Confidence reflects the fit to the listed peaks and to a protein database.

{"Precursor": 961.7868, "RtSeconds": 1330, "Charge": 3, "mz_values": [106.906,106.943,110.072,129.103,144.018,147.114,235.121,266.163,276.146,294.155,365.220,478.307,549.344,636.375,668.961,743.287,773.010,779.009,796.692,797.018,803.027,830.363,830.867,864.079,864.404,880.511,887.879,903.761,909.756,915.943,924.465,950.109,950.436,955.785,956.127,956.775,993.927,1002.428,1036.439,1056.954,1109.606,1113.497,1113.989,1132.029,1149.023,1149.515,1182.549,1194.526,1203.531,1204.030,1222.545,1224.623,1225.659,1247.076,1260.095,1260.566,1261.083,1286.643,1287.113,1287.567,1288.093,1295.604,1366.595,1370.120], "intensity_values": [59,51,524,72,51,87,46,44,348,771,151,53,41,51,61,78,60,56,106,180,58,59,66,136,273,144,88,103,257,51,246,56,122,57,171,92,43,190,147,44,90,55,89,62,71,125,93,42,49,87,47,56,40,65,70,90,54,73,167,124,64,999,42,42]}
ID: GVHPETGENDQRHSDDTQPFSALAFK
Posterior probability: 0.99
Alternatives: none in contention
PTMs: none
Monoisotopic mass: 2882.3220 Da
Share of listed intensity explained: 64%
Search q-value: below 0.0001
Protein: Elongation factor G (fusA, A0A8S0W1Y7)
Protein positions: 289-314
Peak labels:
147.114,y1
365.220,y3
478.307,y4
549.344,y5
636.375,y6
1109.606,y10
1224.623,y11
924.465,y16++
1132.029,y20++
1182.549,y21++
1247.076,y22++
909.756,y24+++
294.155,b3
1036.439,b10
830.363,b15++
887.879,b16++
1002.428,b18++
1203.531,b22++
1295.604,b24++
915.943,y16-NH3++
276.146,b3-H2O
993.927,b18-NH3++
1194.526,b22-H2O++
129.103,a2
266.163,a3
955.785,precursor-H2O+++
235.121,internal HP
110.072,immonium H
830.867,b15++ M+1
956.127,precursor-H2O+++ M+1
1204.030,b22++ M+1

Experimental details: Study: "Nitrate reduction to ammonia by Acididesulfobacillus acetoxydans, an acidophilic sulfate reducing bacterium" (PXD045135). Sample organism: Acididesulfobacillus acetoxydans. The sample: strain: DSM 29876; material: cells; medium: anoxic basal medium with glycerol and yeast extract; time: mid-exponential phase; treatment: nitrate as electron acceptor (20 mM nitrate). Cleaved with trypsin. Recorded with HCD fragmentation (instrument: Orbitrap Exploris 480).